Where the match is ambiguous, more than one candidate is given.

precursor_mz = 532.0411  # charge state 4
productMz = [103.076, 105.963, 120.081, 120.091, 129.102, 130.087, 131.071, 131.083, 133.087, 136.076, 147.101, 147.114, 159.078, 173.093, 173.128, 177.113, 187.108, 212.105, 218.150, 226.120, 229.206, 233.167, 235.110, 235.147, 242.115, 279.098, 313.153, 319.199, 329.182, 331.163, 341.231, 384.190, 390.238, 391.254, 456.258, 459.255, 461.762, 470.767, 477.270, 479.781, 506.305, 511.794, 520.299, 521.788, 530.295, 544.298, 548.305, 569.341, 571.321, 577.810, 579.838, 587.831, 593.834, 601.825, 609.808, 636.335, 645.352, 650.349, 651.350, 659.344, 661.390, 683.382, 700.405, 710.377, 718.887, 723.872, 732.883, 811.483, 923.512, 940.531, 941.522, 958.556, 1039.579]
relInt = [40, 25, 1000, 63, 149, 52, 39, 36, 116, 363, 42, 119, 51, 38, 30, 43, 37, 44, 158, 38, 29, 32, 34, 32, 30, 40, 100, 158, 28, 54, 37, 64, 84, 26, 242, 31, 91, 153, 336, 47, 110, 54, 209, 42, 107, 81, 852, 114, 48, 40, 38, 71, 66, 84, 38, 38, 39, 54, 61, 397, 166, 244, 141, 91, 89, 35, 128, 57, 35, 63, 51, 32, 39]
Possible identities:
1) RAIDLNKEVYDFLASATAK - 99%
Calculated mass: 2124.1215 Da; Precursor mass error: +6.5 ppm; Matched intensity: 75%; Bond coverage: 16 of 18; Source protein: Aconitate hydratase, mitochondrial (ACO1, P19414); Residues the ladder does not order: R1-I3
Peak annotations: y(1) +K (147.114), y(2) +A (218.150), y(3) +T (319.199), y(4) +A (390.238), y(5) +S (477.270), y(6) +A (548.305), y(7) +L (661.390), b(3) +RAI (341.231), b(4) +D (456.258), b(5) +L (569.341), b(6) +N (683.382), b(7) +K (811.483), b(8) +E (940.531), b(8)++ (470.767), b(9) +V (1039.579), b(9)++ (520.299), b(10)++ +Y (601.825), b(11)++ +D (659.344), b(12)++ +F (732.883), y(1)-H2O (129.102), y(1)-NH3 (130.087), y(4)-NH3++ (187.108), y(5)-H2O (459.255), y(6)-H2O (530.295), b(8)-NH3 (923.512), b(8)-H2O++ (461.762), b(9)-NH3++ (511.794), b(11)-H2O++ (650.349), b(12)-H2O++ (723.872), int AS-CO (131.083), int AS (159.078), int AT (173.093), int YD (279.098), int ASAT (331.163), imm. F (120.081), imm. Y (136.076)

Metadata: Species of origin: Saccharomyces cerevisiae. The study screens AMPylated (and phosphorylated) proteins in yeast mitochondria from wild-type cells and cells lacking the SelO-family AMPylase Fmp40. Percoll-purified mitochondria from both strains were analysed label-free, alongside Trx3-myc pull-downs from both backgrounds. A role for Atp16 serine 29 modification in ATP synthase coupling was then tested with point mutants. Sample conditions: material: mitochondria; genotype: fmp40 deletion; method: Orbitrap Exploris 480, DDA positive mode. Peptides were produced with trypsin as the protease. Note that fragmentation was by HCD.